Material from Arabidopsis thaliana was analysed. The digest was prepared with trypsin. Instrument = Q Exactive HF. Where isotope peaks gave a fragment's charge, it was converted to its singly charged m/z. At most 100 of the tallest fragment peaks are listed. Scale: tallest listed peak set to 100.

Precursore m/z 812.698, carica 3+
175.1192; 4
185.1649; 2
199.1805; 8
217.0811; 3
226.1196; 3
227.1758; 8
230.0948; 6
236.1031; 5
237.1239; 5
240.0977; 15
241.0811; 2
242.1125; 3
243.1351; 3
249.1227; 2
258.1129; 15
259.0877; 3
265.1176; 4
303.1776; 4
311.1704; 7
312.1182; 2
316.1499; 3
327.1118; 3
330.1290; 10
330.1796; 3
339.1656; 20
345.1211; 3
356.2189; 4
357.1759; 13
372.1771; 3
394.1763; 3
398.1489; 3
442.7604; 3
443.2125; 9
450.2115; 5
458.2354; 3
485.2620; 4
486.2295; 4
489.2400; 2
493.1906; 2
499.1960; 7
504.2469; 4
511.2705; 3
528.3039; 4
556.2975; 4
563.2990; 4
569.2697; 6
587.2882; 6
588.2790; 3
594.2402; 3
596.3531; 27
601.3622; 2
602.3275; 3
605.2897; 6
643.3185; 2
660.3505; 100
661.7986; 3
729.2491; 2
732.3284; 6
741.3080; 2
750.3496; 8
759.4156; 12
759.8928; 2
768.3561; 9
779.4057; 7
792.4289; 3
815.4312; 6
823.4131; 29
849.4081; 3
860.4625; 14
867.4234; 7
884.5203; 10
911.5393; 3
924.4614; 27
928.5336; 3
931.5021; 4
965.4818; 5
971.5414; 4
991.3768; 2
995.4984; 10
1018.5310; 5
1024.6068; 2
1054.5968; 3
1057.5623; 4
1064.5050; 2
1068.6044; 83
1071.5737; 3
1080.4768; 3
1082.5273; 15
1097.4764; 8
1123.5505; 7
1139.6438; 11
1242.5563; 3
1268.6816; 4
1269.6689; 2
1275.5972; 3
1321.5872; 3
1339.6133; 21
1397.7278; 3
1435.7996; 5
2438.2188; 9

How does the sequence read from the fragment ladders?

Neutral mass 2435.072 Da (precursor m/z 812.698, 3+).

Reading from the C-terminal end, the y series starts at water plus a proton (19.018):
y1 175.1192: +156.1014 = R
y2 303.1776: +128.0584 = Q
y3 450.2115: +147.0339 = M(+15.99)
y4 563.2990: +113.0875 = L/I
y5 660.3505: +97.0515 = P
y6 823.4131: +163.0626 = Y
y7 924.4614: +101.0483 = T
y8 995.4984: +71.0370 = A
y9 1082.5273: +87.0289 = S
y10 1242.5563: +160.0290 = C(+57.02)
y11 1339.6133: +97.0570 = P
Taking the last y ion from MH+ leaves 1096.47 = an unresolved gap

For the b series, read from the N-terminus and start from a proton (1.007):
b? 357.1759: +356.1686 = an unresolved gap
b? 504.2469: +147.0710 = F
b? 605.2897: +101.0428 = T
b? 768.3561: +163.0664 = Y
b? 867.4234: +99.0673 = V
b? 1097.4764: +230.0530 = possibly D + D

So far the sequence reads (356.1686 Da)FTYV(230.0530 Da)PC[+57.0215]SATYPLM[+15.9949]QR, with masses in place of the unread parts. Each L may be isoleucine.

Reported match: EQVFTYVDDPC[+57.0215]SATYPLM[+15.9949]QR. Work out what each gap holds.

356.1686 Da is EQV, whose residues add up to 356.170.
230.0530 Da is DD, whose residues add up to 230.054.
Calculated mass 2435.077 Da; observed 2435.072 Da.

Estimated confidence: 99%
Peak labels: 175.1192 (y1) | 237.1239 (internal TY-CO) | 240.0977 (b2-H2O) | 241.0811 (b2-NH3) | 249.1227 (internal FT) | 265.1176 (internal TY) | 303.1776 (y2) | 327.1118 (internal PC[+57.0215]S-H2O) | 330.1290 (internal VDD) | 339.1656 (b3-H2O) | 345.1211 (internal PC[+57.0215]S) | 357.1759 (b3) | 450.2115 (y3) | 486.2295 (b4-H2O) | 493.1906 (internal YVDD) | 504.2469 (b4) | 563.2990 (y4) | 587.2882 (b5-H2O) | 596.3531 (y5-CH4SO) | 605.2897 (b5) | 643.3185 (y5-NH3) | 660.3505 (y5) | 661.7986 (y11-NH3 2+) | 750.3496 (b6-H2O) | 759.4156 (y6-CH4SO) | 768.3561 (b6) | 823.4131 (y6) | 849.4081 (b7-H2O) | 860.4625 (y7-CH4SO) | 867.4234 (b7) | 924.4614 (y7) | 931.5021 (y8-CH4SO) | 995.4984 (y8) | 1018.5310 (y9-CH4SO) | 1082.5273 (y9) | 1097.4764 (b9) | 1242.5563 (y10) | 1339.6133 (y11)